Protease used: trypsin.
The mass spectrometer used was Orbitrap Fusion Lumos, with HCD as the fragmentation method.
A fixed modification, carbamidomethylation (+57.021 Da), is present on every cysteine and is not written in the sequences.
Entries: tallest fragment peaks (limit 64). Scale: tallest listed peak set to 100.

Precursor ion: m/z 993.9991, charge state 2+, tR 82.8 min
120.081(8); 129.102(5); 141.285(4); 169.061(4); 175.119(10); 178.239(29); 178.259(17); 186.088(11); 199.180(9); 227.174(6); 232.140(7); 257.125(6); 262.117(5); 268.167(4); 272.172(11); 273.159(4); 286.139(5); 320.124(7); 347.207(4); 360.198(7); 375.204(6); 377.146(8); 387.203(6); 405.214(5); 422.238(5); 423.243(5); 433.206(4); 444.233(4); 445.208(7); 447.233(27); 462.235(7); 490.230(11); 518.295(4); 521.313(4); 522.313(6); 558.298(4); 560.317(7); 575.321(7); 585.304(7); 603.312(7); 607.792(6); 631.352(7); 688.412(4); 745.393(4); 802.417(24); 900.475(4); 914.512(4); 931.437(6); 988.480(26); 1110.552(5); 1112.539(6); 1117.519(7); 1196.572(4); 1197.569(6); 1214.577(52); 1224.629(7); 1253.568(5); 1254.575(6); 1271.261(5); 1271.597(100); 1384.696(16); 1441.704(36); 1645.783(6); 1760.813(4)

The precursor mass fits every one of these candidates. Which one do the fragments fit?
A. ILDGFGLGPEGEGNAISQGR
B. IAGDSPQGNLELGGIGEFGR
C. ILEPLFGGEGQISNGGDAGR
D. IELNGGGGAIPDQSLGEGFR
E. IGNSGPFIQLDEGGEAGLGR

Which one? A, ILDGFGLGPEGEGNAISQGR. Matched b and y ions by option: 19 for A, 2 for B, 4 for C, 1 for D and 2 for E.

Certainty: 0.99
Fragment ions: 1271.597: y13, 1214.577: y12, 1441.704: y15, 447.233: y4, 988.480: y10, 802.417: y8, 1384.696: y14, 186.088: internal NA, 175.119: y1, 199.180: a2, 120.081: immonium F, 377.146: internal DGFG, 320.124: internal DGF, 1117.519: y11, 575.321: a6, 360.198: y3, 631.352: y6, 603.312: b6, 585.304: b6-H2O, 560.317: y5, 232.140: y2, 1254.575: y13-NH3, 227.174: b2, 607.792: y12 2+, 1645.783: y17, 375.204: internal GFGL, 286.139: internal LDG, 262.117: internal GFG, 1760.813: y18, 433.206: internal LDGF, 1196.572: y12-H2O, 268.167: internal LGP, 745.393: y7